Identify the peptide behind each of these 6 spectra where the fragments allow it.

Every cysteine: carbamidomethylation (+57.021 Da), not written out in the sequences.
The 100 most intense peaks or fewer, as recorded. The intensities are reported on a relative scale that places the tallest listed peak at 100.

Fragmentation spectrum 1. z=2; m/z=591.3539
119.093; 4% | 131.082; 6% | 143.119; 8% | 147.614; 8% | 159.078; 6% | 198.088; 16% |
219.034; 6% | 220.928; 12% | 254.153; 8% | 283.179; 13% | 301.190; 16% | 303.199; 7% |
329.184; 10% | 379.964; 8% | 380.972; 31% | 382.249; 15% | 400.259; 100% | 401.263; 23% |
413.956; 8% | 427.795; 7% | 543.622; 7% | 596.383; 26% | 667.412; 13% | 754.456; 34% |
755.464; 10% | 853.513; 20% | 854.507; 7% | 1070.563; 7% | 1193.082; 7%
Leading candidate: GTGIVSAPVPK[+27.9949]K
Confidence: 0.80
Close rivals: GTGIVSAPVPKK[+27.9949] [0.10]
Same sequence; the site is what is uncertain.
Protein's organism: Homo sapiens
Fragment ions (best match): {"303.199": "y2 +K[+27.9949]K", "400.259": "y3 +P", "596.383": "y5 +PV", "667.412": "y6 +A", "754.456": "y7 +S", "853.513": "y8 +V", "159.078": "b2 +GT", "329.184": "b4 +GI", "382.249": "y3-H2O", "198.088": "b3-H2O", "131.082": "a2", "301.190": "a4", "254.153": "internal PK[+27.9949]", "401.263": "y3 M+1", "755.464": "y7 M+1"}

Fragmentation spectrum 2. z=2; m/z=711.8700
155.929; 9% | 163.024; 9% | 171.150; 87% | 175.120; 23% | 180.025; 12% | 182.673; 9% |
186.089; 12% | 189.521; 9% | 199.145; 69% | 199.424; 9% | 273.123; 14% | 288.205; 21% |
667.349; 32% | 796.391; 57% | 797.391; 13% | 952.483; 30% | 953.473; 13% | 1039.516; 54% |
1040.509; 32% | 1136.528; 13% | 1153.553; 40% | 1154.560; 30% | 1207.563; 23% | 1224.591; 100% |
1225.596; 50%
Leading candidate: VVANSK[+27.9949]ESYELR
Confidence: 0.90
Close rivals: none found
Elemental formula: C61H99N17O22; Theoretical neutral mass: 1421.7151 Da; Mass error: +7.3 ppm; Share of listed intensity explained: 87%; Protein's organism: Homo sapiens; Stretches of unproven order: S8-E10
Fragment ions: {"175.120": "y1 +R", "288.205": "y2 +L", "667.349": "y5 +SYE", "796.391": "y6 +E", "952.483": "y7 +K[+27.9949]", "1039.516": "y8 +S", "1153.553": "y9 +N", "1224.591": "y10 +A", "199.145": "b2 +VV", "1136.528": "y9-NH3", "1207.563": "y10-NH3", "171.150": "a2", "186.089": "internal AN", "273.123": "internal ANS", "797.391": "y6 M+1", "1154.560": "y9 M+1", "1225.596": "y10 M+1"}

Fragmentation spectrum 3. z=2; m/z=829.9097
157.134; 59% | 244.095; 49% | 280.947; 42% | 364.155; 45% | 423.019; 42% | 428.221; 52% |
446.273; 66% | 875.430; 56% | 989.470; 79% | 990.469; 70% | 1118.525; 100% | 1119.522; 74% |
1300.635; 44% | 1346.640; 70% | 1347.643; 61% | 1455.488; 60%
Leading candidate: ALQDLENAAS[+27.9949]GDATVR
Confidence: 0.35
Close rivals: none found
Fragment ions: {"446.273": "y4", "875.430": "y9", "989.470": "y10 +N", "1118.525": "y11 +E", "1346.640": "y13 +DL", "428.221": "b4", "157.134": "a2", "244.095": "internal QD", "990.469": "y10 M+1", "1119.522": "y11 M+1", "1347.643": "y13 M+1"}

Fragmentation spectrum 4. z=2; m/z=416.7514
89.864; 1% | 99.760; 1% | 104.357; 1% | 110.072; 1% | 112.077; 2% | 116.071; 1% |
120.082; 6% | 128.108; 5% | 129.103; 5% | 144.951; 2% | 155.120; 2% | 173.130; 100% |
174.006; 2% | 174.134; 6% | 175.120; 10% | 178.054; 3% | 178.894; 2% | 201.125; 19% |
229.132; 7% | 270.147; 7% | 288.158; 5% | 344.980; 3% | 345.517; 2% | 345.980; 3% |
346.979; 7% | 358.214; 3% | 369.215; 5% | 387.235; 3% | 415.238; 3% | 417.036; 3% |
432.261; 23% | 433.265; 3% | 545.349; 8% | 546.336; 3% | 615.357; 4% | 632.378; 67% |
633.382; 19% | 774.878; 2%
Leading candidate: SISISVAR
Confidence: 0.75
Close rivals: none found
Fragment ions: {"175.120": "y1 +R", "432.261": "y4 +SVA", "545.349": "y5 +I", "632.378": "y6 +S", "201.125": "b2 +SI", "288.158": "b3 +S", "229.132": "y2-NH3", "615.357": "y6-NH3", "270.147": "b3-H2O", "173.130": "a2", "174.134": "a2 M+1", "433.265": "y4 M+1", "633.382": "y6 M+1"}

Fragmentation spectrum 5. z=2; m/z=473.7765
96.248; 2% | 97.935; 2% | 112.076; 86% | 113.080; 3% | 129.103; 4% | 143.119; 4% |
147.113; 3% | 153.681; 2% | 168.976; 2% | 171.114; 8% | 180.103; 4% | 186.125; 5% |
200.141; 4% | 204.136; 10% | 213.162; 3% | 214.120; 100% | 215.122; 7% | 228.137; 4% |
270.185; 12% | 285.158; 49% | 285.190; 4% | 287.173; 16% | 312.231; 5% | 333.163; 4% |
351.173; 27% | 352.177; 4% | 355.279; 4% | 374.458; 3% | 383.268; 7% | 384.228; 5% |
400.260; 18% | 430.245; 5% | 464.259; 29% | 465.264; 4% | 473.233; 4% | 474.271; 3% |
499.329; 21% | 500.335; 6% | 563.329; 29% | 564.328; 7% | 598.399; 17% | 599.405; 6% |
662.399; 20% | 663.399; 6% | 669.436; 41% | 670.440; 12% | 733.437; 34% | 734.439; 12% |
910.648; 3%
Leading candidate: GK[+27.9949]AVVLM[+15.9949]GK
Confidence: 0.85
Close rivals: none found
Elemental formula: C41H75N11O12S; Theoretical neutral mass: 945.5317 Da; Mass error: +7.1 ppm; Share of listed intensity explained: 81%; Protein's organism: Homo sapiens; Stretches of unproven order: G1-K2
Fragment ions: {"147.113": "y1 +K", "204.136": "y2 +G", "351.173": "y3 +M[+15.9949]", "464.259": "y4 +L", "563.329": "y5 +V", "662.399": "y6 +V", "733.437": "y7 +A", "214.120": "b2 +GK[+27.9949]", "285.158": "b3 +A", "384.228": "b4 +V", "129.103": "y1-H2O", "287.173": "y3-CH4SO", "333.163": "y3-H2O", "400.260": "y4-CH4SO", "499.329": "y5-CH4SO", "598.399": "y6-CH4SO", "669.436": "y7-CH4SO", "186.125": "a2", "143.119": "internal AV-CO", "171.114": "internal AV", "200.141": "internal K[+27.9949]A-CO", "213.162": "internal VL", "228.137": "internal K[+27.9949]A", "270.185": "internal AVV", "312.231": "internal VVL", "383.268": "internal AVVL", "215.122": "b2 M+1", "352.177": "y3 M+1", "465.264": "y4 M+1", "500.335": "y5-CH4SO M+1", "564.328": "y5 M+1", "599.405": "y6-CH4SO M+1", "663.399": "y6 M+1", "670.440": "y7-CH4SO M+1", "734.439": "y7 M+1"}

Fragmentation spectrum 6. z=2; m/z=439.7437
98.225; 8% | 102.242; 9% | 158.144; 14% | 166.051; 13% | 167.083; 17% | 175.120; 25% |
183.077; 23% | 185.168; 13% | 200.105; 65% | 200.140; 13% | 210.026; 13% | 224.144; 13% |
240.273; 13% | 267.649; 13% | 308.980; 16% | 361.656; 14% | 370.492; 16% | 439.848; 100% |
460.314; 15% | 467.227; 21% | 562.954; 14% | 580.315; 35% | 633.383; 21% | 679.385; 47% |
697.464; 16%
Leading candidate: AQVIYT[+27.9949]R
Confidence: 0.85
Close rivals: none found
Elemental formula: C39H63N11O12; Theoretical neutral mass: 877.4658 Da; Mass error: +8.1 ppm; Share of listed intensity explained: 38%; Protein's organism: Homo sapiens; Stretches of unproven order: A1-Q2, Y5-T6
Fragment ions: {"175.120": "y1 +R", "467.227": "y3 +YT[+27.9949]", "580.315": "y4 +I", "679.385": "y5 +V", "200.105": "b2 +AQ", "183.077": "b2-NH3"}

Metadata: The study covers Porphyromonas gingivalis and Homo sapiens. The study asks how Porphyromonas gingivalis infection makes oral cancer cells and tumors resistant to ceramide-dependent lethal mitophagy. It proposes that the bacterial major fimbriae protein FimA binds LC3B. Proteomics identified proteins in excised gel bands from cell lysates or immunoprecipitates. Coomassie- or silver-stained gel bands from lysates or immunoprecipitates were reduced, alkylated and digested in-gel with trypsin. Peptides were run on nanoLC C18 (50 cm, 60 min gradient) with an Orbitrap Fusion Lumos, DDA, HCD. Protease: trypsin. Instrument used: Orbitrap Fusion Lumos. Fragmentation used: HCD.